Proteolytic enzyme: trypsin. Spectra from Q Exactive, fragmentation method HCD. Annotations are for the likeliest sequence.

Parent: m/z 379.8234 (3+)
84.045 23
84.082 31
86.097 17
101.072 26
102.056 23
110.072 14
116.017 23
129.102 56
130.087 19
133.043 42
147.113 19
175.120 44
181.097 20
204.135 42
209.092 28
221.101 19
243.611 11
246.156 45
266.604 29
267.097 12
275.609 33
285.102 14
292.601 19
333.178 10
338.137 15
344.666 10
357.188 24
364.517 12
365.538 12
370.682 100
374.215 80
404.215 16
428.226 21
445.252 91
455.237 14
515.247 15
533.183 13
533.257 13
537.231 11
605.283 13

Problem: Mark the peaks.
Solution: 175.120 y(1)+ +R, 246.156 y(2)+ +A, 374.215 y(3)+ +Q, 445.252 y(4)+ +A, 605.283 y(5)+ +C[+57.0215], 285.102 b(2)+ +M[+15.9949]H, 533.183 b(4)+ +M[+15.9949]T, 267.097 b(4)++, 357.188 y(3)-NH3+, 428.226 y(4)-NH3+, 344.666 y(6)-H2O++, 84.045 imm(Q-NH3), 101.072 imm(Q), 110.072 imm(H), 133.043 imm(C(cam))

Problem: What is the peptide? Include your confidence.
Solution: M[+15.9949]HM[+15.9949]TC[+57.0215]AQAR, 0.90